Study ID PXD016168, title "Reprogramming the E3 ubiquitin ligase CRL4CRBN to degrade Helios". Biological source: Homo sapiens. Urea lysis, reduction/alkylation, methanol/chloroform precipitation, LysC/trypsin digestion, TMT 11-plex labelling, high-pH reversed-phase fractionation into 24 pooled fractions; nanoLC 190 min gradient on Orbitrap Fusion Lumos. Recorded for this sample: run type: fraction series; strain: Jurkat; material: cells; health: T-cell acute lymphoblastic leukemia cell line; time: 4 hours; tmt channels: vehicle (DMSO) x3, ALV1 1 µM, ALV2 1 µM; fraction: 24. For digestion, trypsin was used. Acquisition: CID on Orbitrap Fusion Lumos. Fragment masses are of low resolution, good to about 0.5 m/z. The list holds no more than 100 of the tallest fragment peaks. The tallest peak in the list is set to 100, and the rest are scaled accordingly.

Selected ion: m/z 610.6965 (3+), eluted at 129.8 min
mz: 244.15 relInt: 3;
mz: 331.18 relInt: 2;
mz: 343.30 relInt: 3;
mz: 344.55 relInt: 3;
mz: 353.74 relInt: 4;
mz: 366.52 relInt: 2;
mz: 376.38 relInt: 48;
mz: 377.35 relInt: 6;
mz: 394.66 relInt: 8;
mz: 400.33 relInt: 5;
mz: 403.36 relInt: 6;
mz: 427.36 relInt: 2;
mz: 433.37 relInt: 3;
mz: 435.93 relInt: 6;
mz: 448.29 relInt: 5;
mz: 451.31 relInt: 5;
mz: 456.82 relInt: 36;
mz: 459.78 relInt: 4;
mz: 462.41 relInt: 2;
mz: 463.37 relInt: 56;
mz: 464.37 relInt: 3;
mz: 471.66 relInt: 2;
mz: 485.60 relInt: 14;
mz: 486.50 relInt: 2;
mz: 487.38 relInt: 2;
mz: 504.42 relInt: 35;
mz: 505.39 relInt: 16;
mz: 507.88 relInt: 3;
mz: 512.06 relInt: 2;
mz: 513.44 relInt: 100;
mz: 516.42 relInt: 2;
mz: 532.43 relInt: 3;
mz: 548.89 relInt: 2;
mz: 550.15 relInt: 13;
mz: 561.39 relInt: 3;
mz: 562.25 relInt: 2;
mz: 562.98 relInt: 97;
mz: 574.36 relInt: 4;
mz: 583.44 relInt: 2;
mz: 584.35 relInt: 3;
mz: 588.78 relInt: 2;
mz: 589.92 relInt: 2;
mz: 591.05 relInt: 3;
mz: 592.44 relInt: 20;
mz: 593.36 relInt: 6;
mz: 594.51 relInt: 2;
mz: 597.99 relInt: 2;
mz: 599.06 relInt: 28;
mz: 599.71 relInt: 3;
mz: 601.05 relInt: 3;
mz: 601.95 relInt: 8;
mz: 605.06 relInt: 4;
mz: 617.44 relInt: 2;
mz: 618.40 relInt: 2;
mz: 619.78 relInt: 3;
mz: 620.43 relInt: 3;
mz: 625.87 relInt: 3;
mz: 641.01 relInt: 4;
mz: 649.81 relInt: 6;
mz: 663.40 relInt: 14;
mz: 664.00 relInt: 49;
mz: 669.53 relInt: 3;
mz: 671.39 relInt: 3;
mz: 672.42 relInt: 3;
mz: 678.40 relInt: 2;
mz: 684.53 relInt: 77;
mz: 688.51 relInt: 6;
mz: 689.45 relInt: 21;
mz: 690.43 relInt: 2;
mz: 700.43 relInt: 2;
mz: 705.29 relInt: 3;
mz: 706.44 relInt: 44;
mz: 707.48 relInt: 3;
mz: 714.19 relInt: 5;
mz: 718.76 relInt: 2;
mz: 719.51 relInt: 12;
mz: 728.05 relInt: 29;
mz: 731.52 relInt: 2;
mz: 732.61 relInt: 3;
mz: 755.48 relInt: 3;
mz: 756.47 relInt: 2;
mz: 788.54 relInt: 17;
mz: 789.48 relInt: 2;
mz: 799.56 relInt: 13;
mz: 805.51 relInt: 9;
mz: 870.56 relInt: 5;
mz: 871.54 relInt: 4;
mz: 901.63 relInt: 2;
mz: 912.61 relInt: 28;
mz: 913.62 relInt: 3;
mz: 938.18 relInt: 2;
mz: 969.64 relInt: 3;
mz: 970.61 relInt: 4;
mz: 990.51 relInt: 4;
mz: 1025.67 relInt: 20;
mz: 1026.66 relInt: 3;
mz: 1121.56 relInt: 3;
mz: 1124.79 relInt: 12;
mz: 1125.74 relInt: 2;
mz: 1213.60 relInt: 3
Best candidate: (+229.16)-LNQDVLLVNESK(+229.16)
Confidence: 99%
Modifications: a TMT 6/10/11-plex tag on the N-terminus and a TMT 6/10/11-plex tag on K12 | Elemental formula: C75[13C]8H142N18[15N]2O25 | Mass error: +0.7 ppm | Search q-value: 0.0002 | Residues whose order the peaks leave open: N2-D4
Annotated peaks: y1 376.38, y2 463.37, y3 592.44, y4 706.44, y5 805.51, b1 343.30, b4 700.43, b5 799.56, b6 912.61, b6²⁺ 456.82, b7 1025.67, b7²⁺ 513.44, b8 1124.79, b8²⁺ 562.98, b10²⁺ 684.53, b11²⁺ 728.05, y3-H2O 574.36, y4-NH3 689.45, y5-NH3 788.54, b7-H2O²⁺ 504.42, y1 M+1 377.35, y2 M+1 464.37, y3 M+1 593.36, y4-NH3 M+1 690.43, y4 M+1 707.48, y5-NH3 M+1 789.48, b6 M+1 913.62, b7 M+1 1026.66, b8 M+1 1125.74